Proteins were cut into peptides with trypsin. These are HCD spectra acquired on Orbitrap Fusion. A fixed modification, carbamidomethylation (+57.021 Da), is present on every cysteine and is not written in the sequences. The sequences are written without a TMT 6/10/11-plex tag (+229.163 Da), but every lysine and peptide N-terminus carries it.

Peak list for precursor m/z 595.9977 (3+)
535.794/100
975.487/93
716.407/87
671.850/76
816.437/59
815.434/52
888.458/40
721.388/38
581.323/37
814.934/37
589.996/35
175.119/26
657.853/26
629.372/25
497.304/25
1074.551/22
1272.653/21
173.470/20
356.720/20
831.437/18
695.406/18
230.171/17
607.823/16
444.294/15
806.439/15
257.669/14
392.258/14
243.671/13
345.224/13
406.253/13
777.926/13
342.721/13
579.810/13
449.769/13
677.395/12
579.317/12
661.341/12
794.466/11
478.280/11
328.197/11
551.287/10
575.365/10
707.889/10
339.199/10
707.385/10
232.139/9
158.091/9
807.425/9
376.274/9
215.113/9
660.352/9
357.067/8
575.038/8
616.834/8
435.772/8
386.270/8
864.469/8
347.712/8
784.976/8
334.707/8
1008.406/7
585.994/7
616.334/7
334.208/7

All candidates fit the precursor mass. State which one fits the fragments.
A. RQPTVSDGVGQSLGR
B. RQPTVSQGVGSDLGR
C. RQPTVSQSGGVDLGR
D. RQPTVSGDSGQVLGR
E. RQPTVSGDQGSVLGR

D: RQPTVSGDSGQVLGR.

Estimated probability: 99%
Interpreted peaks: 158.091 = y1-NH3, 175.119 = y1, 215.113 = y2-NH3, 230.171 = cleaved tag, 232.139 = y2, 257.669 = b2++, 328.197 = y3-NH3, 345.224 = y3, 347.712 = b4-H2O++, 356.720 = b4++, 386.270 = b1, 406.253 = b5++, 444.294 = y4, 449.769 = b6++, 478.280 = b7++, 497.304 = b2-NH3, 535.794 = b8++, 579.317 = b9++, 589.996 = precursor-H2O+++, 607.823 = b10++, 629.372 = y6, 671.850 = b11++, 695.406 = b4-NH3, 716.407 = y7, 721.388 = b12++, 777.926 = b13++, 794.466 = b5-NH3, 806.439 = b14++, 831.437 = y8, 888.458 = y9, 975.487 = y10, 1074.551 = y11, 1272.653 = y13